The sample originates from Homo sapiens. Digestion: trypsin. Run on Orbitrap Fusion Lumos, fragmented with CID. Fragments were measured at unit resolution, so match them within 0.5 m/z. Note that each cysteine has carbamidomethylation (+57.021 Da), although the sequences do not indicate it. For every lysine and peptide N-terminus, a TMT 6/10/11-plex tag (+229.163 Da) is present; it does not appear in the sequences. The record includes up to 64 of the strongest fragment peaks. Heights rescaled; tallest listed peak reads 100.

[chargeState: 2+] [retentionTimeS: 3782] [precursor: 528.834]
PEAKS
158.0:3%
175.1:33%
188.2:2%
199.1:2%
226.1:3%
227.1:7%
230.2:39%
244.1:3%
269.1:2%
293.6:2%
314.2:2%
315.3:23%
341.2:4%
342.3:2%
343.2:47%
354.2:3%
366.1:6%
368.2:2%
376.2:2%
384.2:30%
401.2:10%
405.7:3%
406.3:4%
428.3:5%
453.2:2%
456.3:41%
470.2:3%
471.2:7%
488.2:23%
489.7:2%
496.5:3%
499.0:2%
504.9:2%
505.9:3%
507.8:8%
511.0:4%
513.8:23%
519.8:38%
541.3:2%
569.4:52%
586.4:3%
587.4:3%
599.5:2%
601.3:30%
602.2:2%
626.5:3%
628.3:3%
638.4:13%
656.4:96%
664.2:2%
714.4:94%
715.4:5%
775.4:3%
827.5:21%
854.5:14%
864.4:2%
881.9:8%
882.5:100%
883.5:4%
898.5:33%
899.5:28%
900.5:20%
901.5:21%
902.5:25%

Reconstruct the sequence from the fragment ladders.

The neutral mass calculated from the precursor m/z 528.834 and charge 2+ is 1055.653 Da.

Reading from the C-terminal end, the y series starts at water plus a proton (19.018):
y1 175.1: +156.1 = R
y3 401.2: +226.1 = a gap that may be E + P, or L/I + L/I (this step gives no order)
y4 488.2: +87.0 = S
y5 601.3: +113.1 = L/I
y6 714.4: +113.1 = L/I
Interval from the last y ion to the full peptide (MH+): 342.3 = L/I with the terminal +229.16

Reading from the N-terminal end, the b series starts at a proton (1.007):
b1 343.2: +342.2 = L/I with the terminal +229.16
b2 456.3: +113.1 = L/I
b3 569.4: +113.1 = L/I
b4 656.4: +87.0 = S
b6 882.5: +226.1 = a gap that may be E + P, or L/I + L/I (this step gives no order)
Delta mass, final b ion to full peptide (MH+ minus water): 156.2 = R

Combined: LLLS<gap 226.1>R. These steps give only the mass of each gap. Mass does not tell L from I, so L stands for either.

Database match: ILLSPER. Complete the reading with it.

The gap of 226.1 is PE, calculated 226.095.
Its calculated mass is 1055.654 Da, and the precursor gives 1055.653.

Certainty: 99%
Peak annotations:
158.0,y1-NH3
175.1,y1
315.3,a1
343.2,b1
384.2,y3-NH3
401.2,y3
428.3,a2
456.3,b2
470.2,y4-H2O
471.2,y4-NH3
488.2,y4
519.8,prec-H2O++
541.3,a3
569.4,b3
601.3,y5
602.2,y5 isotope
638.4,b4-H2O
656.4,b4
714.4,y6
715.4,y6 isotope
854.5,a6
882.5,b6
883.5,b6 isotope